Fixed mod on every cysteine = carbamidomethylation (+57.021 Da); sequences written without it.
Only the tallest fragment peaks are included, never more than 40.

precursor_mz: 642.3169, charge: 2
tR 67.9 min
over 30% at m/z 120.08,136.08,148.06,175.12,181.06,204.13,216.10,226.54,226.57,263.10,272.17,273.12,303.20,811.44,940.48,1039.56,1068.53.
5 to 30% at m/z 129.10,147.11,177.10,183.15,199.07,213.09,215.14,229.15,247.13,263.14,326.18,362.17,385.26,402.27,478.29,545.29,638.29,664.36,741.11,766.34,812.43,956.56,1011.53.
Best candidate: SQGAEFDFVVGK (99%)
Modifications: none | Precursor error: -0.1 ppm | Intensity explained: 51% | Bonds covered: 9 of 11 | Precursor neutral mass: 1282.619 Da
Identified fragments: 120.08 imm(F), 129.10 y1-H2O, 147.11 y1, 199.07 b2-NH3, 204.13 y2, 216.10 b2, 263.10 internal-FD, 273.12 b3, 303.20 y3, 362.17 internal-DFV, 402.27 y4, 664.36 y6, 811.44 y7, 940.48 y8, 1068.53 y10

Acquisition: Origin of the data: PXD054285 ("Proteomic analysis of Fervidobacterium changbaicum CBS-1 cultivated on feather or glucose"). Source species: Fervidobacterium changbaicum. enzyme=trypsin. The mass spectrometer used for acquisition was Orbitrap Exploris 480.